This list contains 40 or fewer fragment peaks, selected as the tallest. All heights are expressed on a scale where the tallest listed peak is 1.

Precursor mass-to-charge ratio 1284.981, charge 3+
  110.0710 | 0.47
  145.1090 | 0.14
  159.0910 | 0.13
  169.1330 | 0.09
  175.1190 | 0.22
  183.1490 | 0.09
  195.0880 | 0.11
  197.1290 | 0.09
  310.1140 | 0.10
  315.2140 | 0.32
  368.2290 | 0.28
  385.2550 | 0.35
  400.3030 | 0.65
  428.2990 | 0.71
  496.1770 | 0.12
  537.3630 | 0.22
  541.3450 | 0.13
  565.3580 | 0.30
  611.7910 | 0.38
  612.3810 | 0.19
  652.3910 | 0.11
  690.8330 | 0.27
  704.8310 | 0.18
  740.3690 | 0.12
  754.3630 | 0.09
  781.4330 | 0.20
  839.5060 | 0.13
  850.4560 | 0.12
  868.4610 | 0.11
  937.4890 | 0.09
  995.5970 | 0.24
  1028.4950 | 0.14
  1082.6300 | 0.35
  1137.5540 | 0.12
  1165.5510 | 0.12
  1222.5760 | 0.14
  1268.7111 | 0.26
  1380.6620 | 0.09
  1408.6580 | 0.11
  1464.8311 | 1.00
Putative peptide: (itraq4)-LGIHSESC(cam)HGWVLGEHGDSSVPVWSGVNIAGVPLR, confident
Intensity explained: 92%
Cleavages seen: 20 of 34
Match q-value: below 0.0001
From protein: L-lactate dehydrogenase (Ldhal6b, Q8BVP2)
Protein positions: 228-262
Order not shown by the fragments: L1-G2, L13-V21, P22-V23, G26-V27, N28-I29, G31-V32, P33-L34
Fragment annotation: 110.0710 (immonium H), 145.1090 (cleaved tag), 159.0910 (immonium W), 169.1330 (internal-VP-CO), 175.1190 (y1), 195.0880 (internal-HG), 197.1290 (internal-VP), 310.1140 (internal-HGD), 315.2140 (b2), 368.2290 (y3-NH3), 385.2550 (y3), 400.3030 (a3), 428.2990 (b3), 537.3630 (a4), 541.3450 (y5), 565.3580 (b4), 611.7910 (b10++), 612.3810 (y6), 652.3910 (b5), 704.8310 (b11++), 754.3630 (b12++), 781.4330 (b6), 839.5060 (y8), 850.4560 (b7-H2O), 868.4610 (b7), 995.5970 (y10), 1028.4950 (b8), 1082.6300 (y11), 1137.5540 (a9), 1165.5510 (b9), 1222.5760 (b10), 1268.7111 (y12), 1380.6620 (a11), 1408.6580 (b11), 1464.8311 (y14)

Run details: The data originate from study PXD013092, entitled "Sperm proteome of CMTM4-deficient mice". The sample was sourced from Mus musculus. Recorded for this sample: material: sperm; itraq mix: Cmtm4 knockout and wild type. Peptides were produced with trypsin as the protease. Instrument for these spectra: Q Exactive.